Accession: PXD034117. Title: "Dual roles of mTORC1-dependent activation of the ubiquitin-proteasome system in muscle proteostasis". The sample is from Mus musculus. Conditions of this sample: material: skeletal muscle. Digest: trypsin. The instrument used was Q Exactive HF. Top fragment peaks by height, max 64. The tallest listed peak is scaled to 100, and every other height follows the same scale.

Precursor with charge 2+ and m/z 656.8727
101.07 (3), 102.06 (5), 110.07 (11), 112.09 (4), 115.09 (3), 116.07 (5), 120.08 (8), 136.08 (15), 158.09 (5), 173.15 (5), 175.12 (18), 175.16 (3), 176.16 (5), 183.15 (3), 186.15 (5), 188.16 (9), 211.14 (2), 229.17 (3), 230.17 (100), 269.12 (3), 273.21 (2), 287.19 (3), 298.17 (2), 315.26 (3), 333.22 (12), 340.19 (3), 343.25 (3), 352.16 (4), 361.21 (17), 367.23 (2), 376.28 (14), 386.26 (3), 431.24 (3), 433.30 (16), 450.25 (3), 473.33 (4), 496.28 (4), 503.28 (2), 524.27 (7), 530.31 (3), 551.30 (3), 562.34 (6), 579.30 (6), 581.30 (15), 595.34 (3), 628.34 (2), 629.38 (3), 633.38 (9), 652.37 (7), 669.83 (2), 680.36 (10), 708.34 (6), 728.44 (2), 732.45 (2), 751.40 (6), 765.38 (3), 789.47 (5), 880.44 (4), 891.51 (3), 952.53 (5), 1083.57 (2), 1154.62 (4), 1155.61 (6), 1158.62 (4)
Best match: [TMT6plex]-MYGVAEGK[TMT6plex], confident
Chemical formula: C53[13C]8H99N11[15N]2O16S
Precursor mass error: +3.5 ppm
Share of listed intensity explained: 59%
Protein: Fructose-2,6-bisphosphatase TIGAR (Tigar, Q8BZA9)
What each peak is: 102.06 -> immonium E | 136.08 -> immonium Y | 230.17 -> whole tag | 333.22 -> a1 | 361.21 -> b1 | 376.28 -> y1 | 433.30 -> y2 | 496.28 -> a2 | 524.27 -> b2 | 562.34 -> y3 | 581.30 -> b3 | 633.38 -> y4 | 652.37 -> a4 | 680.36 -> b4 | 732.45 -> y5 | 751.40 -> b5 | 789.47 -> y6 | 880.44 -> b6 | 952.53 -> y7